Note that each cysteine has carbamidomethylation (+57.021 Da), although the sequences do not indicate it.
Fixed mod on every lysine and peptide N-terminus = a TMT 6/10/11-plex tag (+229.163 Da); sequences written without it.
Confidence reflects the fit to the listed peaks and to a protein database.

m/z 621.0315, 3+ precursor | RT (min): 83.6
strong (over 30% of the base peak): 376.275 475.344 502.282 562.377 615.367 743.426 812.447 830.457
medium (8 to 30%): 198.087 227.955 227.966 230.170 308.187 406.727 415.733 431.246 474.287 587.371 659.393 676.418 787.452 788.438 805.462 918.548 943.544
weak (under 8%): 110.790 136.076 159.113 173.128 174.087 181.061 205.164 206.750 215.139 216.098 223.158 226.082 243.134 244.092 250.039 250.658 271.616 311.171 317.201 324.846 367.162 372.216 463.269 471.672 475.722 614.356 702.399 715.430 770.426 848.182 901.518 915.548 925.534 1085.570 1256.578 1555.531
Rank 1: SNAIQSLLENSVK (confidence 99%)
Modified residues: only the fixed ones
Molecular formula: C75[13C]8H143N19[15N]2O26
Calculated monoisotopic mass: 1860.0722 Da
Mass error: +0.2 ppm
Intensity explained: 80%
Backbone bonds with an ion: 12 of 12
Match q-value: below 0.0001
Taxon: Drosophila melanogaster
Measured neutral mass: 1860.073 Da
Stretches of unproven order: none
Labelled peaks: 198.087 -> int. QS-H2O, 215.139 -> int. LE-CO, 216.098 -> int. QS, 226.082 -> int. EN-H2O, 230.170 -> whole tag, 243.134 -> int. LE, 244.092 -> int. EN, 317.201 -> b1+, 376.275 -> y1+, 431.246 -> b2+, 474.287 -> a3+, 475.344 -> y2+, 502.282 -> b3+, 562.377 -> y3+, 587.371 -> a4+, 615.367 -> b4+, 659.393 -> y4-NH3+, 676.418 -> y4+, 715.430 -> a5+, 743.426 -> b5+, 787.452 -> y5-H2O+, 788.438 -> y5-NH3+, 805.462 -> y5+, 812.447 -> b6-H2O+, 830.457 -> b6+, 901.518 -> y6-NH3+, 915.548 -> a7+, 918.548 -> y6+, 925.534 -> b7-H2O+, 943.544 -> b7+

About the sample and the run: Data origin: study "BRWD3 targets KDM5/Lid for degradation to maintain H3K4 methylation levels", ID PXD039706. Taxon: Drosophila melanogaster. The sample: material: embryos; time: 18-24 h after egg laying; extract: anti-HA immunoprecipitation; mixed conditions: BRWD3-HA IP and Oregon-R control IP, 3 replicates each. Proteolytic enzyme: trypsin. Note that the data were acquired on Orbitrap Fusion with HCD fragmentation.